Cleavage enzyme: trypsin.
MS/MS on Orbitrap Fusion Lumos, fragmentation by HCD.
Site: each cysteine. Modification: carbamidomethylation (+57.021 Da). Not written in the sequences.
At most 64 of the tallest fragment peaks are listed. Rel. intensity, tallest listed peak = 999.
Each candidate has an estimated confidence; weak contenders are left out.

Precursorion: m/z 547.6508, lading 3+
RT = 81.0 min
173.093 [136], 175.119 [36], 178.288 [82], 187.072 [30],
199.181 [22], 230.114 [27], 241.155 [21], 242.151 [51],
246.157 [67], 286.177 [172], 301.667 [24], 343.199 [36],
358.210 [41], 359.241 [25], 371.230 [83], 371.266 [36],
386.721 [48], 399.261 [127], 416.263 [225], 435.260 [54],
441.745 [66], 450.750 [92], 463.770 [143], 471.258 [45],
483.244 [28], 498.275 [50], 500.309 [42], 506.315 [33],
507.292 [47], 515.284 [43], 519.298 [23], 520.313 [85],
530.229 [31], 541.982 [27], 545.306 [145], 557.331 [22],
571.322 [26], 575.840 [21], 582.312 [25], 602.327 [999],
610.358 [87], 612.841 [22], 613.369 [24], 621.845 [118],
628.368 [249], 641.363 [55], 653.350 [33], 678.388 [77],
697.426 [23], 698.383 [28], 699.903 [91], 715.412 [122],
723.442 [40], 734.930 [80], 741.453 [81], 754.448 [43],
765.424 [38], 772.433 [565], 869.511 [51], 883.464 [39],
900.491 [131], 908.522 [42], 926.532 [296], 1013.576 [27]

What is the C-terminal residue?
It is arginine (R).

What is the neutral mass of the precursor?
It comes to 1639.931 Da, via (m/z − 1.00728) × 3.

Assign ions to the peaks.
173.093 = b2; 175.119 = y1; 187.072 = internal-GE; 230.114 = internal-TGA; 242.151 = internal-LQ; 246.157 = y2; 286.177 = b3; 301.667 = y6²⁺; 343.199 = internal-ITGA; 358.210 = y7²⁺; 359.241 = y3; 371.266 = a4; 386.721 = y8²⁺; 399.261 = b4; 416.263 = y4; 441.745 = y9-H2O²⁺; 450.750 = y9²⁺; 500.309 = b5; 507.292 = y10²⁺; 545.306 = y5; 557.331 = b6; 571.322 = y12²⁺; 602.327 = y6; 610.358 = b7-H2O; 612.841 = y13-H2O²⁺; 621.845 = y13²⁺; 628.368 = b7; 678.388 = y14²⁺; 698.383 = y7-NH3; 715.412 = y7; 723.442 = b8-H2O; 734.930 = y15²⁺; 741.453 = b8; 772.433 = y8; 869.511 = b9; 883.464 = y9-NH3; 900.491 = y9; 908.522 = b10-H2O; 926.532 = b10; 1013.576 = y10

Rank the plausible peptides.
* TALITGALQGIGEGIAR	firm

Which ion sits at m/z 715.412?
The peak at m/z 715.412 is y7: the last 7 residues (IGEGIAR), charge 1+.

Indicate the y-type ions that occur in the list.
y1, y2, y3, y4, y5, y6, y7, y8, y9, y10, y12, y13, y14 and y15.